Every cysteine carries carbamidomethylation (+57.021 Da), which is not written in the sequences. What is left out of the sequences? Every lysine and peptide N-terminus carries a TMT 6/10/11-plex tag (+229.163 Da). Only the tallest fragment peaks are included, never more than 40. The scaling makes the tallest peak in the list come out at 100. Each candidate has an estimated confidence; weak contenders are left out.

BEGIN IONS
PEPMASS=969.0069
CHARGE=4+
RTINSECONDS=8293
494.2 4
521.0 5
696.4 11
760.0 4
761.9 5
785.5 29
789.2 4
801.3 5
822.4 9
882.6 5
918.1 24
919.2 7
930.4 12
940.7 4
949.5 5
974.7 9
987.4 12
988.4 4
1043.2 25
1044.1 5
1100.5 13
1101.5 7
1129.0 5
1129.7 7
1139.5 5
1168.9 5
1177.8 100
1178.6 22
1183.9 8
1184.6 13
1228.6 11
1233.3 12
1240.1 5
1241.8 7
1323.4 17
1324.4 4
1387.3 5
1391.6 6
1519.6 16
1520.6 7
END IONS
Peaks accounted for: y14++ 760.0; y17++ 918.1; y18++ 974.7; y19++ 1043.2; y21++ 1129.0; y22+++ 785.5; y23++ 1241.8; y25++ 1387.3; y32+++ 1139.5; b6 801.3; b7 930.4; b8 987.4; b8++ 494.2; b10 1228.6; b11 1391.6; b11++ 696.4; b12 1519.6; b9 or y20++ 1100.5; y24++ or b23-H2O++ 1323.4; b8 M+1 988.4; b12 M+1 1520.6
Match: LDTGGQEGLQYQPGDHIGVCPPNRPGLVEALLSR (strong)
Modifications: only the fixed ones
Elemental formula: C165[13C]4H271N48[15N]O53S
Theoretical neutral mass: 3871.9842 Da
Bonds covered: 13 of 33
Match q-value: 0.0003
Protein: Nitric oxide synthase 3 (NOS3, P29474)
Protein positions: 783-816
Measured neutral mass: 3871.998 Da

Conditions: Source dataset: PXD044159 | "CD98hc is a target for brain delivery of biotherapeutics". This sample is of Homo sapiens origin. Protease: trypsin. Tandem mass spectra were obtained on Orbitrap Fusion by means of CID fragmentation. Expect fragment mass errors of up to 0.5 m/z.